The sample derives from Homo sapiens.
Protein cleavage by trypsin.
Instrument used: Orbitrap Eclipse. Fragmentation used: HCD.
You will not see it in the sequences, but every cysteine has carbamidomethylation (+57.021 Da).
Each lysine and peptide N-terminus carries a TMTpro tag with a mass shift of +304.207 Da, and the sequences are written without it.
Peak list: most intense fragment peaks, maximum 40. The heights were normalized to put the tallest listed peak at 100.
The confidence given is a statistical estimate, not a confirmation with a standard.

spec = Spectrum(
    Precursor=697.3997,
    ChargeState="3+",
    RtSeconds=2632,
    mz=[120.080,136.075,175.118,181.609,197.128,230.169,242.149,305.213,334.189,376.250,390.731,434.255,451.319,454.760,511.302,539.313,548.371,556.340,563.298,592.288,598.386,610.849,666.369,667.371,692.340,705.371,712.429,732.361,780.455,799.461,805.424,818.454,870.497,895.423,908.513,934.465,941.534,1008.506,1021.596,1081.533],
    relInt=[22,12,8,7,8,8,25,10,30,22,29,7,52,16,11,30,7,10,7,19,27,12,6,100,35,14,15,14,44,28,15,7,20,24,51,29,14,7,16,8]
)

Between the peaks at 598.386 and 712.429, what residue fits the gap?
That is a gap of 114.043, so it matches asparagine (N) (residue mass 114.043).

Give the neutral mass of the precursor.
It comes to 2089.177 Da, via (m/z − 1.00728) × 3.

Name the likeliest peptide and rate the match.
AYQLQLQAASNFK
Match probability: 0.99
Not ruled out: none found

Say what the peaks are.
451.319 (y1); 598.386 (y2); 712.429 (y3); 799.461 (y4); 870.497 (y5); 941.534 (y6); 376.250 (b1); 539.313 (b2); 667.371 (b3); 780.455 (b4); 908.513 (b5); 1021.596 (b6); 242.149 (int(QL)); 120.080 (F immonium); 136.075 (Y immonium); 305.213 (intact tag)

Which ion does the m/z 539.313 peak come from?
m/z 539.313: b2, the first 2 residues (AY), charge 1+.

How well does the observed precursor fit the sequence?
The theoretical value, m/z 697.4012, yields a relative error of -2.1 ppm.

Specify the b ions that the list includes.
b1, b2, b3, b4, b5 and b6.

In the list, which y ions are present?
y1, y2, y3, y4, y5 and y6.